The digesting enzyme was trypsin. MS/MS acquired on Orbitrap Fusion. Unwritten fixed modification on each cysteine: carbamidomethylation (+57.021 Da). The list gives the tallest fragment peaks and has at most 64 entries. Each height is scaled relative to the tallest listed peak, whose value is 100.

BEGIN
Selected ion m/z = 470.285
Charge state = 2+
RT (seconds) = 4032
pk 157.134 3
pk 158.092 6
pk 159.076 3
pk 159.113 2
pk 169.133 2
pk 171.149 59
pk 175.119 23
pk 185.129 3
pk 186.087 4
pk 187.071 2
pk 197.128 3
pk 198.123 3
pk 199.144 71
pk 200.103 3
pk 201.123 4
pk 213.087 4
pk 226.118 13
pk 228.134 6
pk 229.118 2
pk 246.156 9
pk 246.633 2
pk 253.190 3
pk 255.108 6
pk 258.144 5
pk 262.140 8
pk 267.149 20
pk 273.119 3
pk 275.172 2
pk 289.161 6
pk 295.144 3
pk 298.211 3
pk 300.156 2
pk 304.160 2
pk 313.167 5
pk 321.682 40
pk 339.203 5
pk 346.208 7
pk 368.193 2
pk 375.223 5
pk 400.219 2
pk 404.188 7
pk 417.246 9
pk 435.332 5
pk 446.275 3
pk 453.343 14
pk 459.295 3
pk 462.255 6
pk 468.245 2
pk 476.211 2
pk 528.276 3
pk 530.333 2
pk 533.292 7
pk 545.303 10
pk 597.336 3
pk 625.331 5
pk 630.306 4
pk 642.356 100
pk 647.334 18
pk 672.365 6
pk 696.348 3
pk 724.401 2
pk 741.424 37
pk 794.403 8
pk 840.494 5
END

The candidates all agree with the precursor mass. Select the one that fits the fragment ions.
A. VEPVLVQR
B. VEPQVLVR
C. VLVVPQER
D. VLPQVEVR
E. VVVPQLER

(E)
b and y ions matched in the spectrum: 3 for A, 3 for B, 3 for C, 2 for D and 10 for E.

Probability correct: 99%
Marked peaks: y1-NH3 at 158.092, int. VP-CO at 169.133, a2 at 171.149, y1 at 175.119, int. VP at 197.128, int. PQ-CO at 198.123, b2 at 199.144, int. PQ at 226.118, b3 at 298.211, y2 at 304.160, y5-NH3²⁺ at 313.167, y5²⁺ at 321.682, int. PQL at 339.203, y3-NH3 at 400.219, y3 at 417.246, int. PQLE at 468.245, y4-NH3 at 528.276, y4 at 545.303, y5-NH3 at 625.331, y5 at 642.356, y6-NH3 at 724.401, y6 at 741.424, y7 at 840.494
Probable second peptide in the scan: FFNASLDK/2 at m/z 471.24, with y2 at 262.140, b2 at 295.144, y3 at 375.223, y4 at 462.255, y5 at 533.292, y6 at 647.334, y7 at 794.403